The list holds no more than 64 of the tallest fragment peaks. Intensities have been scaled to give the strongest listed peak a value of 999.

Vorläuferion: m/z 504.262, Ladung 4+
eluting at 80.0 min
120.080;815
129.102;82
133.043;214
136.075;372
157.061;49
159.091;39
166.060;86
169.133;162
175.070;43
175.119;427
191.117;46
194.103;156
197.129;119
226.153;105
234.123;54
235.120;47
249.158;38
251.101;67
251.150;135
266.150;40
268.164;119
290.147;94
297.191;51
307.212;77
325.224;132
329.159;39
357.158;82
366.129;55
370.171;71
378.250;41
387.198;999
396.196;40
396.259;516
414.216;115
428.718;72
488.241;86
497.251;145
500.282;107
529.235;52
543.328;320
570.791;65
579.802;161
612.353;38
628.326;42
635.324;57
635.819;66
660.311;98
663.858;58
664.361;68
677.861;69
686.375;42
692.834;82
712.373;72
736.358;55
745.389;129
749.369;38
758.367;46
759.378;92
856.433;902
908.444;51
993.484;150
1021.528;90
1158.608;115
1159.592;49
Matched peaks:
| m/z | ion |
|---|---|
| 120.080 | immonium F |
| 133.043 | immonium C(cam) |
| 136.075 | immonium Y |
| 169.133 | internal-PV-28 |
| 175.119 | y1 |
| 194.103 | y3^2+ |
| 197.129 | internal-PV |
| 226.153 | b2 |
| 235.120 | internal-HP |
| 251.150 | internal-IH |
| 268.164 | internal-PVA |
| 290.147 | y2 |
| 307.212 | b3-18 |
| 325.224 | b3 |
| 357.158 | internal-PVC[Carbamidomethyl] |
| 366.129 | internal-SDY |
| 370.171 | y3-17 |
| 378.250 | b4-18 |
| 387.198 | y3 |
| 396.259 | b4 |
| 414.216 | internal-YIH |
| 428.718 | y7^2+ |
| 488.241 | y8-18^2+ |
| 497.251 | y8^2+ |
| 500.282 | y4 |
| 543.328 | b5 |
| 570.791 | b10-18^2+ |
| 579.802 | b10^2+ |
| 612.353 | b6-18 |
| 628.326 | b11^2+ |
| 635.324 | y10^2+ |
| 660.311 | y5 |
| 677.861 | b12^2+ |
| 692.834 | y11^2+ |
| 736.358 | y12^2+ |
| 745.389 | b7 |
| 749.369 | b13-17^2+ |
| 759.378 | y6 |
| 856.433 | y7 |
| 908.444 | b8 |
| 993.484 | y8 |
| 1021.528 | b9 |
| 1158.608 | b10 |
Shortlist:
* KPVAFSDYIHPVC[Carbamidomethyl]LPDR 99%
Explained intensity: 87% | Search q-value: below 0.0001 | Protein: Prothrombin (F2, P00734) | Protein's organism: Homo sapiens | Measured neutral mass: 2013.019 Da | Residues the ladder does not order: K1-P2

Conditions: The sample was taken from Homo sapiens. Conditioned media (48 h supplement-free culture or L-PRF), 3 kDa ultrafiltration, BCA assay, 10 µg protein trypsin digested; 0.5 µg peptides on Ultimate 3000 nano-LC with Orbitrap Exploris 480, label-free quantitation. Digestion of the proteins employed trypsin. The technique used to fragment the peptides was HCD.